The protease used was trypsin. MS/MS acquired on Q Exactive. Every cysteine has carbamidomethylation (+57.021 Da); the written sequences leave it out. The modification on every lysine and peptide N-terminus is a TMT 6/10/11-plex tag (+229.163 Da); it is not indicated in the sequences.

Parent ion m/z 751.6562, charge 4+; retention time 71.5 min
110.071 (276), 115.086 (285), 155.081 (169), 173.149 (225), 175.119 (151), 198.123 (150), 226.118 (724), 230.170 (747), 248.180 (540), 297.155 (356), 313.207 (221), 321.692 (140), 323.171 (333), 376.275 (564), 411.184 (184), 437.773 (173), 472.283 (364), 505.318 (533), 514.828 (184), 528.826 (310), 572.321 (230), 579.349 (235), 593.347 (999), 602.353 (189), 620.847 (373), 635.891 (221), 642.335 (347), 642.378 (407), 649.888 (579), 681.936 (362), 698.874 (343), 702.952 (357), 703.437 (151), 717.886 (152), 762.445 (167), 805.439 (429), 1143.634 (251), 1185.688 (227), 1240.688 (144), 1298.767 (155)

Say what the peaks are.
376.275 (y1 +K); 505.318 (y2 +E); 642.378 (y3 +H); 321.692 (y3++); 805.439 (y4 +Y); 1143.634 (y7 +PQI); 572.321 (y7++); 1240.688 (y8 +P); 620.847 (y8++); 437.773 (b4++); 642.335 (b7++ +S(+79.97)LE); 698.874 (b8++ +L); 472.283 (b5-H3PO4++); 528.826 (b6-H3PO4++); 1185.688 (b7-H3PO4); 593.347 (b7-H3PO4++); 1298.767 (b8-H3PO4); 649.888 (b8-H3PO4++); 762.445 (b10-H3PO4++); 198.123 (int. PQ-CO); 226.118 (int. PQ); 297.155 (int. PQA); 323.171 (int. PPQ); 110.071 (imm. H); 230.170 (intact tag)

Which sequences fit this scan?
AKSES(+79.97)LELPQAAPPQIYHEK, probability 95%; AKS(+79.97)ESLELPQAAPPQIYHEK, probability 5%

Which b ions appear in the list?
b4, b7 and b8.

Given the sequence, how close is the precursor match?
By calculation the m/z is 751.6594, which means an error of -4.3 ppm.